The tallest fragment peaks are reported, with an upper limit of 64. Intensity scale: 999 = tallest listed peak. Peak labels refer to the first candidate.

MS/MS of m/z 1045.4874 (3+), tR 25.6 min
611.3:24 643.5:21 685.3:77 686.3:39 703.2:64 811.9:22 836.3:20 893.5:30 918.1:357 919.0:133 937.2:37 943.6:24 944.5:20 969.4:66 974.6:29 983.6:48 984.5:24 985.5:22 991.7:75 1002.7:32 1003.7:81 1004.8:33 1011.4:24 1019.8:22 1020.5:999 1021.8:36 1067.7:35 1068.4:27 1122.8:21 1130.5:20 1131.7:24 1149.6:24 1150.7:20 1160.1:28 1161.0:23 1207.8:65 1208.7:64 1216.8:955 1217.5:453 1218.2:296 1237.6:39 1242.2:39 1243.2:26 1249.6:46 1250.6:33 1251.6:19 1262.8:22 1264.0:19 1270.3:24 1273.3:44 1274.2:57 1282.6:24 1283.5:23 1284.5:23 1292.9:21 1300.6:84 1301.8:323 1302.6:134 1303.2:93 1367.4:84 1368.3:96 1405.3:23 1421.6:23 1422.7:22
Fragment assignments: 611.3: y6; 836.3: y8 +PQ; 893.5: y9 +G; 1249.6: y13; 1421.6: y15 +GD; 918.1: y19(2+); 974.6: y20(2+) +L; 1067.7: y22(2+) +EG; 1160.1: y24(2+) +GQ; 1216.8: y25(2+) +P[Oxidation]; 1273.3: y26(2+) +L; 1301.8: y27(2+) +G; 1367.4: y28(2+) +M; 703.2: b8; 1130.5: b12; 1300.6: b14 +GL; 685.3: b8-H2O; 686.3: b8-H2O isotope; 1250.6: y13 isotope; 1422.7: y15 isotope
Call: GESGAMGLP[Oxidation]GQEGLP[Oxidation]GKDGDTGPTGPQGPQGPR
Estimated confidence: 40%
Next best: nothing close
Precursor neutral mass: 3133.440 Da

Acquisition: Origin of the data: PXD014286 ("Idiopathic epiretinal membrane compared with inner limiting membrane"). Organism(s): Homo sapiens. Recorded for this sample: material: epiretinal membrane; clinical group: idiopathic epiretinal membrane. The protease here was trypsin. For these measurements the instrument was Orbitrap Fusion and fragmentation was done by CID. Fragment masses are of low resolution, good to about 0.5 m/z.